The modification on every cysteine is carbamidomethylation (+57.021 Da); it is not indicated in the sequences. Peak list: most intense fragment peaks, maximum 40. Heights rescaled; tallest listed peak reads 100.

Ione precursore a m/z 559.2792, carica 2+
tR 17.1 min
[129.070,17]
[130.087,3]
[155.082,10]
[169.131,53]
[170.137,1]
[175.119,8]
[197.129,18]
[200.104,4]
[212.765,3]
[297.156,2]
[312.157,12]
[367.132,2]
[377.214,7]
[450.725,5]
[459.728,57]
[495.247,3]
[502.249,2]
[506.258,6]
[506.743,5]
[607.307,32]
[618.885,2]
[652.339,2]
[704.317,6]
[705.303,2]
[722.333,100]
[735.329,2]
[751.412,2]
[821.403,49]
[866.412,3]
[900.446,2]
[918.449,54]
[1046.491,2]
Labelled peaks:
mz,ion
175.12,y1
197.13,int. PV
200.10,b3
297.16,b4
312.16,int. PVD
377.21,y3
450.73,y8-H2O++
459.73,y8++
495.25,y9++
506.26,y4
607.31,y5
704.32,y6-H2O
705.30,y6-NH3
722.33,y6
821.40,y7
900.45,y8-H2O
918.45,y8
Interpretation: AGAPVDTETTR
Reliability: confident, 99%
Competing matches: none found
Monoisotopic mass: 1116.5411 Da | Mass error: +2.4 ppm | Matched intensity: 77% | Cleavages seen: 8 of 10 | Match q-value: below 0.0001 | Protein: 6-phosphogluconate dehydrogenase, decarboxylating (gnd, Q579X5) | Residues: 78-88 | Protein's organism: Brucella abortus | Stretches of unproven order: A1-G2

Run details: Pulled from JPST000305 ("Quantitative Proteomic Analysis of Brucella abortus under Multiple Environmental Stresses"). In terms of species, the sample is from Brucella abortus. The sample: strain: 104-M; material: cells. Digestion of the proteins employed trypsin. Instrument = Q Exactive.